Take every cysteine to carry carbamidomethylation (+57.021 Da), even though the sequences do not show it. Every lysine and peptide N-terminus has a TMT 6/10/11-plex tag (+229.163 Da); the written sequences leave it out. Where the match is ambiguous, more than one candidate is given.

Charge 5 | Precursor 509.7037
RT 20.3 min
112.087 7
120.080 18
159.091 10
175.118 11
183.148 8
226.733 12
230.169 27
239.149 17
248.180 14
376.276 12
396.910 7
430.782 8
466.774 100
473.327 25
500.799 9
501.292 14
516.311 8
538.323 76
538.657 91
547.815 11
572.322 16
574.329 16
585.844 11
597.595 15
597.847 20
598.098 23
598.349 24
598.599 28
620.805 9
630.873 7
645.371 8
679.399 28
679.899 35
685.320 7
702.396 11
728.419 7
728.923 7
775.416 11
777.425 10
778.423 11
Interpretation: TKEDVRPIFWANRPK, secure
Mods: only the fixed ones; Matched intensity: 61%; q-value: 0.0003; Order not shown by the fragments: T1-D4, W10-R13
Identified fragments: 376.276 = y1+ | 473.327 = y2+ | 500.799 = y6++ | 574.329 = y7++ | 630.873 = y8++ | 679.399 = y9++ | 538.323 = y11+++ | 466.774 = b4++ | 516.311 = b5++ | 585.844 = b6-NH3++ | 112.087 = R-NH3 immonium | 120.080 = F immonium | 159.091 = W immonium | 230.169 = cleaved tag | 538.657 = y11+++ isotope | 679.899 = y9++ isotope

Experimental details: Source species: Arabidopsis thaliana. Recorded for this sample: material: whole seedlings. Protease: trypsin. The instrument was Q Exactive, and the fragmentation method was HCD.